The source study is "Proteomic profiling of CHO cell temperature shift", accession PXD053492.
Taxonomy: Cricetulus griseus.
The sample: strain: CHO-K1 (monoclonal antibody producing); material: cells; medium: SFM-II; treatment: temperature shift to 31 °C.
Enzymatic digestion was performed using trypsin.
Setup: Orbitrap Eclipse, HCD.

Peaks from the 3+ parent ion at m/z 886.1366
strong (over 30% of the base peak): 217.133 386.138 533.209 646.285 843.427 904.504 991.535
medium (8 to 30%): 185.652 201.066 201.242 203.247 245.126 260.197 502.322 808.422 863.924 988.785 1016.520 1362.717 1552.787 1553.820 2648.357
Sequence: (ac)-MDPFLVLLHSVSGNLSSSDLLELK - 90%
Mods: acetylation on the N-terminus | Theoretical neutral mass: 2655.3830 Da | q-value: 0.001 | Taxon: Cricetulus griseus | Stretches of unproven order: M1-P3, V6-L8, H9-V11, S12-N14, S17-L20, L21-E22, L23-K24
Ion assignments:
- y2, 260.20
- y4, 502.32
- y8, 904.50
- y9, 991.54
- y13, 1362.72
- y16(2+), 843.43
- b3, 386.14
- b4, 533.21
- b5, 646.29
- b14, 1552.79